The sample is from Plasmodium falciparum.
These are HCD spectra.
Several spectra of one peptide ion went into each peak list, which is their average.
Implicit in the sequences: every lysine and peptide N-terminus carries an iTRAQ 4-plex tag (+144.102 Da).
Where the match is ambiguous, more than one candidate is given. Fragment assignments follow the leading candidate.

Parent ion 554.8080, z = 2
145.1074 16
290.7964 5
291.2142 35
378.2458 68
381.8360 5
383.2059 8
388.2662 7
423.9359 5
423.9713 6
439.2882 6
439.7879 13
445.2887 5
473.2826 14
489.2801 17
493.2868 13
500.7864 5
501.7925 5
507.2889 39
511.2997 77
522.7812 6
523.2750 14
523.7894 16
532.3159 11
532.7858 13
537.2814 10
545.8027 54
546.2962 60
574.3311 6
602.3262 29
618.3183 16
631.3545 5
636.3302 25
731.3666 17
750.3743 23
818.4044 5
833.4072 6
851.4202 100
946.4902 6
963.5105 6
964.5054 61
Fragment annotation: y6 (851.4202), y2 (378.2458), precursor-NH3²⁺ (546.2962), precursor-H2O²⁺ (545.8027), y3 (507.2889), y1 (291.2142), b4 (602.3262), y4 (636.3302), y5 (750.3743), b5 (731.3666), y3-H2O (489.2801), y4-H2O (618.3183), whole tag (145.1074), b3 (473.2826), y6-H2O (833.4072), a4 (574.3311), a3 (445.2887), b6 (818.4044)
Rank 1: ITNEESK
Confidence: 0.99
Close rivals: none
PTMs: only the fixed ones
Formula: C41[13C]6H81N11[15N]2O17
Stretches of unproven order: none